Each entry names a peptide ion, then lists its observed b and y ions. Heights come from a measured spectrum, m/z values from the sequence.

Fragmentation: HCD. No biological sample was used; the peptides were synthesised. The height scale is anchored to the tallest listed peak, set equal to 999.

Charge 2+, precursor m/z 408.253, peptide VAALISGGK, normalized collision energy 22
171.113 699 "b2"
242.150 220 "b3"
261.156 30 "y3"
323.200 40 "y7(2+)"
348.188 150 "y4"
355.234 70 "b4"
358.719 20 "y8(2+)"
461.272 290 "y5"
468.318 10 "b5"
574.356 220 "y6"
645.393 999 "y7"
716.430 380 "y8"

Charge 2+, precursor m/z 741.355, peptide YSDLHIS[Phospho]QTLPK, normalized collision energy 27
147.113 90 "y1"
244.166 999 "y2"
357.250 80 "y3"
366.130 160 "b3"
458.297 50 "y4"
479.214 40 "b4"
502.252 120 "y8(2+)"
558.794 110 "y9(2+)"
586.356 40 "y5"
616.273 160 "b5"
659.824 70 "y11(2+)"
729.357 130 "b6"
753.354 140 "y6"
866.438 30 "y7"
1003.497 110 "y8"
1125.461 50 "b9"
1238.545 150 "b10"

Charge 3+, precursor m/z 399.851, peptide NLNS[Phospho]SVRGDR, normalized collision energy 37
175.119 999 "y1"
228.134 80 "b2"
252.138 180 "y4(2+)"
290.146 40 "y2"
301.672 170 "y5(2+)"
342.177 30 "b3"
345.188 310 "y6(2+)"
347.167 350 "y3"

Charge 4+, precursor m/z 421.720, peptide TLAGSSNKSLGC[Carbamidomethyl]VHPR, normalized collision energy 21
215.139 120 "b2"
272.172 30 "y2"
363.179 10 "y6(2+)"
409.231 30 "y3"
447.895 30 "y12(3+)"
463.237 20 "y8(2+)"
466.902 140 "y13(3+)"
490.581 999 "y14(3+)"
508.299 10 "y4"
527.285 10 "y9(2+)"
528.275 50 "y15(3+)"
584.306 10 "y10(2+)"
627.822 20 "y11(2+)"
671.338 40 "y12(2+)"
699.849 80 "y13(2+)"
725.351 20 "y6"
735.368 20 "y14(2+)"

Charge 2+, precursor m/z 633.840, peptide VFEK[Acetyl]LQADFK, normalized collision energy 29
147.113 100 "y1"
247.144 430 "b2"
294.181 380 "y2"
376.187 70 "b3"
409.208 150 "y3"
446.250 80 "y7(2+)"
480.245 290 "y4"
510.772 90 "y8(2+)"
546.292 150 "b4"
584.306 360 "y9(2+)"
608.304 390 "y5"
659.376 60 "b5"
721.388 589 "y6"
787.435 30 "b6"
858.472 20 "b7"
891.493 490 "y7"
973.499 30 "b8"
1020.536 999 "y8"
1167.604 180 "y9"

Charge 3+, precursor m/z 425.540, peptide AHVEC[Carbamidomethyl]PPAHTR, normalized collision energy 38
175.119 180 "y1"
207.116 90 "y3(2+)"
209.103 999 "b2"
276.167 170 "y2"
291.161 160 "y5(2+)"
308.172 240 "b3"
339.688 250 "y6(2+)"
413.226 260 "y3"
437.214 180 "b4"
484.263 390 "y4"
581.315 839 "y5"
597.245 200 "b5"
678.368 470 "y6"
838.399 80 "y7"

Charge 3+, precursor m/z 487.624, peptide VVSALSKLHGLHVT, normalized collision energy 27
199.144 190 "b2"
219.134 20 "y2"
286.176 20 "b3"
356.193 30 "y3"
496.288 60 "y9(2+)"
496.798 20 "b10(2+)"
526.298 40 "y5"
552.830 80 "y10(2+)"
553.340 40 "b11(2+)"
588.348 70 "y11(2+)"
621.870 80 "b12(2+)"
631.864 999 "y12(2+)"
663.357 30 "y6"
681.399 130 "y13(2+)"
776.441 20 "y7"
991.568 20 "y9"

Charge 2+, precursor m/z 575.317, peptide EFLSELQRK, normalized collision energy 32
147.113 30 "y1"
272.682 10 "y4(2+)"
277.118 605 "b2"
303.214 81 "y2"
337.203 30 "y5(2+)"
380.719 252 "y6(2+)"
390.202 61 "b3"
431.272 172 "y3"
437.261 444 "y7(2+)"
477.234 20 "b4"
510.795 202 "y8(2+)"
544.357 333 "y4"
673.399 282 "y5"
760.431 999 "y6"
873.515 454 "y7"
1003.521 30 "b8"
1020.584 20 "y8"

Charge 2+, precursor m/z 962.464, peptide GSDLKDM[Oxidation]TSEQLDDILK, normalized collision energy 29
147.113 457 "y1"
260.088 742 "b3"
260.197 828 "y2"
373.172 514 "b4"
373.281 457 "y3"
488.308 571 "y4"
501.267 114 "b5"
603.335 371 "y5"
604.759 86 "b11(2+)"
616.294 485 "b6"
661.301 86 "b12(2+)"
716.419 257 "y6"
718.814 86 "b13(2+)"
763.329 228 "b7"
776.382 856 "y13(2+)"
832.924 999 "y14(2+)"
844.477 200 "y7"
864.377 171 "b8"
889.412 57 "b16(2+)"
890.438 228 "y15(2+)"
933.954 86 "y16(2+)"
951.409 86 "b9"
973.520 200 "y8"
1060.552 428 "y9"
1080.451 143 "b10"
1161.600 400 "y10"
1208.510 143 "b11"
1308.635 228 "y11"
1321.594 86 "b12"
1423.662 714 "y12"
1436.621 143 "b13"
1664.732 114 "b15"
1777.816 57 "b16"

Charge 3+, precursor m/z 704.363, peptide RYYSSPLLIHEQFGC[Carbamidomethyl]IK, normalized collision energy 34
147.113 589 "y1"
260.197 180 "y2"
377.680 110 "b6(2+)"
420.228 150 "y3"
434.222 60 "b7(2+)"
477.249 440 "y4"
490.764 80 "b8(2+)"
509.742 799 "y8(2+)"
566.284 130 "y9(2+)"
615.835 150 "b10(2+)"
622.826 90 "y10(2+)"
624.317 250 "y5"
657.299 559 "b5"
680.356 320 "b11(2+)"
744.386 280 "b12(2+)"
752.376 240 "y6"
771.411 60 "y13(2+)"
817.920 90 "b13(2+)"
846.431 190 "b14(2+)"
867.436 999 "b7"
881.419 609 "y7"
926.446 150 "b15(2+)"
980.520 759 "b8"
1018.477 539 "y8"
1093.604 749 "b9"
1131.562 230 "y9"
1230.663 70 "b10"
1244.646 60 "y10"

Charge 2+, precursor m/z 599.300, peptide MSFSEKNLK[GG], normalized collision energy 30
219.080 500 "b2"
261.156 739 "y1"
366.148 60 "b3"
374.240 250 "y2"
416.730 40 "y6(2+)"
453.180 40 "b4"
488.283 180 "y3"
490.264 220 "y7(2+)"
533.780 200 "y8(2+)"
582.223 40 "b5"
616.378 280 "y4"
745.420 330 "y5"
824.361 130 "b7"
832.452 999 "y6"
937.445 250 "b8"
979.521 599 "y7"
1066.553 509 "y8"